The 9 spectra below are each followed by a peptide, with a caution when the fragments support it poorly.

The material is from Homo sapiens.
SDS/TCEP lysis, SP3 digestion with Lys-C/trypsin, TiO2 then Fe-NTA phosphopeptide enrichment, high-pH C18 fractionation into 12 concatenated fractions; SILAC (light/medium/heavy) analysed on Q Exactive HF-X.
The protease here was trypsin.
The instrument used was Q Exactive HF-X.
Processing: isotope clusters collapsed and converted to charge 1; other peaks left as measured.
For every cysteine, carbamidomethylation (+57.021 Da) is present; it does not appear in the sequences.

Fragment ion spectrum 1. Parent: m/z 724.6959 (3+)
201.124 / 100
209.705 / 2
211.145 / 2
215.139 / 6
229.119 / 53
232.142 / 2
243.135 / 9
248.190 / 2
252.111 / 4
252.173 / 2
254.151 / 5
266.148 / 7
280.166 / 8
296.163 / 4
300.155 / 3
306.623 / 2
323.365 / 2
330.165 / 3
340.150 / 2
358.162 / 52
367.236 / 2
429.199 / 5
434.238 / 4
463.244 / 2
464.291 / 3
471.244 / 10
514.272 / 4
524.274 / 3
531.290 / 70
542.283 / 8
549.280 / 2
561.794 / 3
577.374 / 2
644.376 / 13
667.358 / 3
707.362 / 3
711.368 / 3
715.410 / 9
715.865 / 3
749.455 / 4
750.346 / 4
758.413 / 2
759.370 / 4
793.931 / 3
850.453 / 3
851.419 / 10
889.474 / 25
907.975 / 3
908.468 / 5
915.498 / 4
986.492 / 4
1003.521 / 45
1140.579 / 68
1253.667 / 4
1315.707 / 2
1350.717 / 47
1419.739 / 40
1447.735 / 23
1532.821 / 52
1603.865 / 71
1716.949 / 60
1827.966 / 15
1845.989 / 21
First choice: DLELALS(+79.97)PIHNSSALPTTGR
Conf.: confident, 99%
Lower-ranked matches: none found
Fragment ions:
201.124 → a2
211.145 → int. PI
215.139 → int. LE-28
229.119 → b2
232.142 → y2
243.135 → int. LE
252.111 → int. HN
266.148 → y5(2+)
300.155 → int. PTT
330.165 → a3
340.150 → b3-18
358.162 → b3
434.238 → y4
471.244 → b4
514.272 → y5-17
524.274 → b5-18
531.290 → y5
542.283 → b5
549.280 → int. PIHNS
561.794 → y11-18(2+)
644.376 → y6
667.358 → y13-17(2+)
715.410 → y7
715.865 → b14-98(2+)
750.346 → y14-18(2+)
759.370 → y14(2+)
851.419 → y16(2+)
889.474 → y9
907.975 → y17(2+)
908.468 → y17(2+) 13C
986.492 → y10-17
1003.521 → y10
1140.579 → y11
1253.667 → y12
1350.717 → y13
1419.739 → y14-98
1532.821 → y15-98
1603.865 → y16-98
1716.949 → y17-98
1845.989 → y18-98

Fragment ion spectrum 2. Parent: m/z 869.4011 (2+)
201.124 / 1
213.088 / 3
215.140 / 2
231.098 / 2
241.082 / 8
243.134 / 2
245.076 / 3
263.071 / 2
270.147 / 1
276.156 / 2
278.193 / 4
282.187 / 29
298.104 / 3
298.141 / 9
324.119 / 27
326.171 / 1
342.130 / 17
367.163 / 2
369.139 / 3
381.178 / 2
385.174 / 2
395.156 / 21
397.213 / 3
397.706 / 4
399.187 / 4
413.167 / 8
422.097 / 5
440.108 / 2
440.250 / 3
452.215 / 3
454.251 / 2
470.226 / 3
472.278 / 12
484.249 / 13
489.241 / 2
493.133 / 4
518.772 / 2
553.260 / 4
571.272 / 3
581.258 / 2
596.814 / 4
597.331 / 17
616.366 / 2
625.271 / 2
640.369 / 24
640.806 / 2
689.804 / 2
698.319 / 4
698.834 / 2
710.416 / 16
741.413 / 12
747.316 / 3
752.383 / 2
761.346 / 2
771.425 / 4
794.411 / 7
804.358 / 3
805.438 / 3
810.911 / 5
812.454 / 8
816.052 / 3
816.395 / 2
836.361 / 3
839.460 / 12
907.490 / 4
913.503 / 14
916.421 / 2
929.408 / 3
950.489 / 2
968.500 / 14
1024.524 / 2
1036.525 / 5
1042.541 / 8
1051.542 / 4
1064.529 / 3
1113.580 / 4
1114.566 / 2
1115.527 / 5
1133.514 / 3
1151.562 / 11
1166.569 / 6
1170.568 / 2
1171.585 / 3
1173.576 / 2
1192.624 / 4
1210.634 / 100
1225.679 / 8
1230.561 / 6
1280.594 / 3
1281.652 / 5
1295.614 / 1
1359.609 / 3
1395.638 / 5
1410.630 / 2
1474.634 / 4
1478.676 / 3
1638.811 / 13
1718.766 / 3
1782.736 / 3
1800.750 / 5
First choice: unidentified

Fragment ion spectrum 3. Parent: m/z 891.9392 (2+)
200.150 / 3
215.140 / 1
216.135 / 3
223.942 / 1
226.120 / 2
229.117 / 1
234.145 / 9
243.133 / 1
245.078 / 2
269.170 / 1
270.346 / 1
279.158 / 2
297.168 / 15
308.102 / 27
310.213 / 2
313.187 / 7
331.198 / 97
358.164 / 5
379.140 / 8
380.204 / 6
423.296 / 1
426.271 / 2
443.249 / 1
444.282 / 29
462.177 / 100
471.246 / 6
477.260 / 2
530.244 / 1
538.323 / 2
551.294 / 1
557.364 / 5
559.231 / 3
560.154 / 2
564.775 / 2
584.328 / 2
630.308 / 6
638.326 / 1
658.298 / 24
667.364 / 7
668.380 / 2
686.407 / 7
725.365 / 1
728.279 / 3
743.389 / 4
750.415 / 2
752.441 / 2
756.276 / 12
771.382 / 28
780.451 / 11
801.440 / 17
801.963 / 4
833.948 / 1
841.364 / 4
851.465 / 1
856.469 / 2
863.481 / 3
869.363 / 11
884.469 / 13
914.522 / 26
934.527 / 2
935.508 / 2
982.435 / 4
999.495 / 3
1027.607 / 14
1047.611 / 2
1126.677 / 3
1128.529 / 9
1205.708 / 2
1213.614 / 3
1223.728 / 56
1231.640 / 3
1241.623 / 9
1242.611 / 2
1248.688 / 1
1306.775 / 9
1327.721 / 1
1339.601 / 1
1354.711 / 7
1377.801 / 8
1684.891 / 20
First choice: no peptide assigned

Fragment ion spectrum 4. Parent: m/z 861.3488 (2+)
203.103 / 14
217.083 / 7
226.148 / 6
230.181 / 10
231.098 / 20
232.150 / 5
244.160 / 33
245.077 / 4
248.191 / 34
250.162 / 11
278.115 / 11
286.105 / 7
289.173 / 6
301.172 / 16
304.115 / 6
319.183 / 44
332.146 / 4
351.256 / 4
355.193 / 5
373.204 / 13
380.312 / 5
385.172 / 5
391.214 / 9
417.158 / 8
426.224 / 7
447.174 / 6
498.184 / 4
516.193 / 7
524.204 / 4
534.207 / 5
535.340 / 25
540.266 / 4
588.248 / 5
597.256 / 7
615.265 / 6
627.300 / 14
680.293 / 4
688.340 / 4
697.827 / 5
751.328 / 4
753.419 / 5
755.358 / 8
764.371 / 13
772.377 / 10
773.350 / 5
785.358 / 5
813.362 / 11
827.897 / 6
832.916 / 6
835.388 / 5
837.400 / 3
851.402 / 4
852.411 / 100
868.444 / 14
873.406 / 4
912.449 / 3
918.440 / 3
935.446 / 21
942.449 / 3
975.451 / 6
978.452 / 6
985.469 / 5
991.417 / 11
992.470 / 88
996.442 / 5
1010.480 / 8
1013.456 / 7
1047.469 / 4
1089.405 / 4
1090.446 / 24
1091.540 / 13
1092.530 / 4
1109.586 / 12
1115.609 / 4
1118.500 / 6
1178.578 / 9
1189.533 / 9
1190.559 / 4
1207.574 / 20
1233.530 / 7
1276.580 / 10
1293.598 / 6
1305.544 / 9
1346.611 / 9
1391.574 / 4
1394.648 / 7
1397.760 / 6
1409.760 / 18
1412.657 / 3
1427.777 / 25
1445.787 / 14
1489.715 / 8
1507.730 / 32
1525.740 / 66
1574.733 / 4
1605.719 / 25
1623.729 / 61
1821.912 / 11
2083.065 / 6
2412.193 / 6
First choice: unassigned

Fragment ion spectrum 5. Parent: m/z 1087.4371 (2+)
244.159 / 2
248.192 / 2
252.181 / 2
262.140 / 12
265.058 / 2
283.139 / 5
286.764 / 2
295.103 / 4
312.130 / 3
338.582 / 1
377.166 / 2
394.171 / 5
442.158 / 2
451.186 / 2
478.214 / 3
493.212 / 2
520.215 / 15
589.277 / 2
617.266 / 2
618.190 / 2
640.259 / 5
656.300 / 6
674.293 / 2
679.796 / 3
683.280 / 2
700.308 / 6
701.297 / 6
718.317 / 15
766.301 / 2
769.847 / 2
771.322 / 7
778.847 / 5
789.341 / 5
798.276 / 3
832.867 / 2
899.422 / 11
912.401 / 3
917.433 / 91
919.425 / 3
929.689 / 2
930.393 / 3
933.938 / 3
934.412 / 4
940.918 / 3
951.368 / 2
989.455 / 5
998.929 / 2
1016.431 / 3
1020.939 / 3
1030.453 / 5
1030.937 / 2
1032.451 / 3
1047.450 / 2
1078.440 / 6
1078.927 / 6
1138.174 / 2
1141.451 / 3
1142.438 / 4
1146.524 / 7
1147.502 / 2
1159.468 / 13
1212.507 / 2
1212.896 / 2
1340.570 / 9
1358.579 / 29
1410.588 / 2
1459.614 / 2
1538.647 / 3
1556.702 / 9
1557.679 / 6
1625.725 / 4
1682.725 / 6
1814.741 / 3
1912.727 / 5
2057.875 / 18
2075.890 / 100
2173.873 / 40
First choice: (-17.03)-QPGQGS(+79.97)PTPDNDPGRETDDK
Conf.: confident, 99%
Lower-ranked matches: none found
Fragment ions:
262.140 → y2
265.058 → int. S(+79.97)P
283.139 → int. PGQ
377.166 → y3
394.171 → b4
442.158 → int. PDND
451.186 → b5
478.214 → y4
520.215 → b6-98
617.266 → b7-98
618.190 → b6
640.259 → int. PTPDND
656.300 → int. PGRETD
679.796 → y12(2+)
718.317 → b8-98
769.847 → y14-18(2+)
778.847 → y14(2+)
798.276 → b8-18
899.422 → y8-18
917.433 → y8
930.393 → b10-98
934.412 → y18-98(2+)
1032.451 → y9
1078.440 → p-18(2+)
1078.927 → p-17(2+)
1142.438 → b11
1146.524 → y10
1159.468 → b12-98
1340.570 → y12-18
1358.579 → y12
1459.614 → y13
1538.647 → y14-18
1556.702 → y14
1625.725 → y15-98
1682.725 → y16-98
1814.741 → b18-98
1912.727 → b18
2173.873 → p

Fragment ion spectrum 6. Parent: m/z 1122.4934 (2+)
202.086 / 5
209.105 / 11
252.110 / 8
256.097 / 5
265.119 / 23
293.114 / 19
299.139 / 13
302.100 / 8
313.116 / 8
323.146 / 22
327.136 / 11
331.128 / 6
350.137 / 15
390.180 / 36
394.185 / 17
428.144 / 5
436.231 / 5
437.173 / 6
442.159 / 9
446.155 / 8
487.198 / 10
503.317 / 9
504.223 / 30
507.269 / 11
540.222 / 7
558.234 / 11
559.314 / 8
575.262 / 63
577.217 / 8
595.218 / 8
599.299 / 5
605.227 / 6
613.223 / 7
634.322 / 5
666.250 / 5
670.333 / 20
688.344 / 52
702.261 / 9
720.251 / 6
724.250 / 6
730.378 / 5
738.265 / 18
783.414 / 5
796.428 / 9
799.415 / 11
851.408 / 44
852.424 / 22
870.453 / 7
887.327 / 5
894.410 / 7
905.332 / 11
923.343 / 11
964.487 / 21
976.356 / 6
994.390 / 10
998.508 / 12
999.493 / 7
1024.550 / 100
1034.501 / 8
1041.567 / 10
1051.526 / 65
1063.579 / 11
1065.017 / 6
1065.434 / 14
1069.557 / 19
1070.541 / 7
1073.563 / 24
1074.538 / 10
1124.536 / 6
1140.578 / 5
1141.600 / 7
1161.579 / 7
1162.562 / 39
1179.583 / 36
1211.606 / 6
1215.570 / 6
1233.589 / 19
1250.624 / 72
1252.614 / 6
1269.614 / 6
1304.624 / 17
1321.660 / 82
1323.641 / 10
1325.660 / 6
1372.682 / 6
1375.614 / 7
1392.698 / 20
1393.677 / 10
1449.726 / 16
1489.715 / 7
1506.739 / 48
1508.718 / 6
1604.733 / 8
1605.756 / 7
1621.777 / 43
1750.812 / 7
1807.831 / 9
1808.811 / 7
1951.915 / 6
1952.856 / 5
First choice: YEGSGEDGGAAAQSLYIANHAY
Conf.: confident, 99%
Lower-ranked matches: none found
Fragment ions:
209.105 → int. HA
252.110 → int. NH
265.119 → a2
293.114 → b2
302.100 → int. GED
323.146 → int. ANH
331.128 → int. EGSG
350.137 → b3
390.180 → y3
394.185 → int. ANHA
436.231 → int. IANH
437.173 → b4
487.198 → y4-17
504.223 → y4
558.234 → y5-17
575.262 → y5
605.227 → b6-18
688.344 → y6
720.251 → b7-18
738.265 → b7
851.408 → y7
905.332 → b10-18
923.343 → b10
964.487 → y8
994.390 → b11
1034.501 → y9-17
1051.526 → y9
1161.579 → y10-18
1162.562 → y10-17
1179.583 → y10
1233.589 → y11-17
1250.624 → y11
1304.624 → y12-17
1321.660 → y12
1392.698 → y13
1449.726 → y14
1489.715 → y15-17
1506.739 → y15
1604.733 → y16-17
1621.777 → y16
1750.812 → y17
1807.831 → y18

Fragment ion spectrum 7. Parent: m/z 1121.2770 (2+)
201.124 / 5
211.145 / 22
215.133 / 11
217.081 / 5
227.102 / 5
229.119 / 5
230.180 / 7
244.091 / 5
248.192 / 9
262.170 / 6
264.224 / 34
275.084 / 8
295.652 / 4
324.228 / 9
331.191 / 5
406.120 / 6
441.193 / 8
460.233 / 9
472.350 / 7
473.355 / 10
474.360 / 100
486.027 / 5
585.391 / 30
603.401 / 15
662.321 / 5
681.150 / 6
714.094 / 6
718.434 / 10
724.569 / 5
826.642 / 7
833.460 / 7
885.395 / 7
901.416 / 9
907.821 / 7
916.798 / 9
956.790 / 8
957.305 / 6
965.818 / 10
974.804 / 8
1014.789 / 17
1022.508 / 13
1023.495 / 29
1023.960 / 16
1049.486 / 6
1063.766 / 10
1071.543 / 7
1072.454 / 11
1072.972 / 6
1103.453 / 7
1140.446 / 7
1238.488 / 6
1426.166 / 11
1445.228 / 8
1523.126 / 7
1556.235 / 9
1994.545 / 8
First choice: no reliable match

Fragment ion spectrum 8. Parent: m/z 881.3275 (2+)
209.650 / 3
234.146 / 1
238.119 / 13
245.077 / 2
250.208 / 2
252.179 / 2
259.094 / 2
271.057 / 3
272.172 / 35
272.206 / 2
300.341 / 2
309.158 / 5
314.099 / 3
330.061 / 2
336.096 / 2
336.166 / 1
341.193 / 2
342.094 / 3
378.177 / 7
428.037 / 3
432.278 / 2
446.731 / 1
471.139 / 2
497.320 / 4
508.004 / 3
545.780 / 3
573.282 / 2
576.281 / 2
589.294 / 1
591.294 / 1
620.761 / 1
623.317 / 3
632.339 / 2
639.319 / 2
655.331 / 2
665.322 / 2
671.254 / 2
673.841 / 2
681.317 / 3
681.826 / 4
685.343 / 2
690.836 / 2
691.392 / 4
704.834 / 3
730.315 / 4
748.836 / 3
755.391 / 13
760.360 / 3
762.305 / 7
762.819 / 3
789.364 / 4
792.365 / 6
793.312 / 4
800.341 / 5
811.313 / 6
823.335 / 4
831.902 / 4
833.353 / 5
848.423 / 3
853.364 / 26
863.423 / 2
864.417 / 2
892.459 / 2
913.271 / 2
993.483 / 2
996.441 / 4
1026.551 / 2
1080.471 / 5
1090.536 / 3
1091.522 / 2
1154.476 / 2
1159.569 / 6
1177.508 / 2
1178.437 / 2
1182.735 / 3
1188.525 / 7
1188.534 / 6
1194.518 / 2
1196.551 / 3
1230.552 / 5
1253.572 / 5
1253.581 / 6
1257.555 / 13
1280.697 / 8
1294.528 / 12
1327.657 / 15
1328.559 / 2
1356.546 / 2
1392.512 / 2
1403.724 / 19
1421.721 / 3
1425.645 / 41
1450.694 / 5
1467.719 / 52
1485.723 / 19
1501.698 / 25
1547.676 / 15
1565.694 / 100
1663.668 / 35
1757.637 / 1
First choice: unknown

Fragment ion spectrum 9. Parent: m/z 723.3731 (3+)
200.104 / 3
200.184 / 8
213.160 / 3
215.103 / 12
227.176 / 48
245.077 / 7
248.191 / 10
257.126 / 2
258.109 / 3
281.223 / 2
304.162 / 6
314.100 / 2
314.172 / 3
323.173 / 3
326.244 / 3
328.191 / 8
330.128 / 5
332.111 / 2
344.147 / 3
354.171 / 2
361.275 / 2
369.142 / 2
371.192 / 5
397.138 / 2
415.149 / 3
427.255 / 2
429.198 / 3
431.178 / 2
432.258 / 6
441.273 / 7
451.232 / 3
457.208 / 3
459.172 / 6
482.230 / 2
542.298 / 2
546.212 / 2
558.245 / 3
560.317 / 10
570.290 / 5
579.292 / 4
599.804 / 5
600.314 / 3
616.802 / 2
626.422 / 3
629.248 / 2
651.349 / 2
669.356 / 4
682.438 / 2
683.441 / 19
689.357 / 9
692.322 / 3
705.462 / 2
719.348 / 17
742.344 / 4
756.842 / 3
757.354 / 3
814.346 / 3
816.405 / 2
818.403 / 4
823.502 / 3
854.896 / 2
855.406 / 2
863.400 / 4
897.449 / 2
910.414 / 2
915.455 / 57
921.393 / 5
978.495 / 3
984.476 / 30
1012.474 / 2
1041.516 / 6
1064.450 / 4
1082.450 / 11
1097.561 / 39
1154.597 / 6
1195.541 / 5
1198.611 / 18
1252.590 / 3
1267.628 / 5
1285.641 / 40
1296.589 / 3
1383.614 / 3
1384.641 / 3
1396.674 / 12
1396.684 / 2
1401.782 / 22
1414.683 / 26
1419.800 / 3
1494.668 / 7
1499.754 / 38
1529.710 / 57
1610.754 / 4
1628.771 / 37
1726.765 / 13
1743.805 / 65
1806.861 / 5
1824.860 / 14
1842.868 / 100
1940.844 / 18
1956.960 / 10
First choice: no reliable match